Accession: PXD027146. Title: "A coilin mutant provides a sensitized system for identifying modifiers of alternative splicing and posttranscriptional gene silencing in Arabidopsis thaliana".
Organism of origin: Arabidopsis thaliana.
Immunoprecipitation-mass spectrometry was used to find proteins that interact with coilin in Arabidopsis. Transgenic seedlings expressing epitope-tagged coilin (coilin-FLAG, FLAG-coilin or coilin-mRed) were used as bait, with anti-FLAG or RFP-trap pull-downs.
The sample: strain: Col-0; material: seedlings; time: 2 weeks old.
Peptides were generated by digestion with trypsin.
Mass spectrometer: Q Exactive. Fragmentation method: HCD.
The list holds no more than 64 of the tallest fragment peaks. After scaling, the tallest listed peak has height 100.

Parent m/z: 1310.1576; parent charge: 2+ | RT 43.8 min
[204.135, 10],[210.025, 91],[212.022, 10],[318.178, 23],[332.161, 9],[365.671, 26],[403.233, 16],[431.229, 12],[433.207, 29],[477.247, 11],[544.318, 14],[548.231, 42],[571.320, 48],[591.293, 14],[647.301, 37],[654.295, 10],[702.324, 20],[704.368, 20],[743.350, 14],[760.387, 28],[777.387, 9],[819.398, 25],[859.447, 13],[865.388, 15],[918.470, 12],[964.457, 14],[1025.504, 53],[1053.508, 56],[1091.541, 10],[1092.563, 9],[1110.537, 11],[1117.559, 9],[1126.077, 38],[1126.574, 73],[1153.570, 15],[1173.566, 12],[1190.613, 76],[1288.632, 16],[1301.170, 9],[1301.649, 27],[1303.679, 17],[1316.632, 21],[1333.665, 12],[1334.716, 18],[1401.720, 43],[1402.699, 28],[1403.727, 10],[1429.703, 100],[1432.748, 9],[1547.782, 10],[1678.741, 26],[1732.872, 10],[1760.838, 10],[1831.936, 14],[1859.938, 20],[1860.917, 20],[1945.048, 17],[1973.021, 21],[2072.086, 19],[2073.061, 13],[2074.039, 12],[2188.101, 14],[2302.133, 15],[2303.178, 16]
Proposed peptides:
  TLRAEPGANDQYLPSFVIVDDNGK (confidence 0.99)
PTMs: none; Molecular formula: C115H179N31O39; Theoretical neutral mass: 2618.2976 Da; Share of listed intensity explained: 53%; Cleavages seen: 12 of 23; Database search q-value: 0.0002; Protein match: Probable 2,3-bisphosphoglycerate-independent phosphoglycerate mutase 2 (PGM2, Q9M9K1)
Labelled peaks: y2 = 204.14, y3 = 318.18, int PSF = 332.16, int PSFV = 431.23, y4 = 433.21, int PSFVI = 544.32, y5 = 548.23, b5 = 571.32, y6 = 647.30, y7-NH3 = 743.35, y7 = 760.39, y8 = 859.45, b10 = 1025.50, b11 = 1153.57, y11-NH3 = 1173.57, y11 = 1190.61, a12 = 1288.63, p-H2O²⁺ = 1301.17, p-NH3²⁺ = 1301.65, y12 = 1303.68, b12 = 1316.63, a13 = 1401.72, b13 = 1429.70, a16 = 1732.87, b16 = 1760.84, a17 = 1831.94, b17 = 1859.94, b18 = 1973.02, b19 = 2072.09, b21 = 2302.13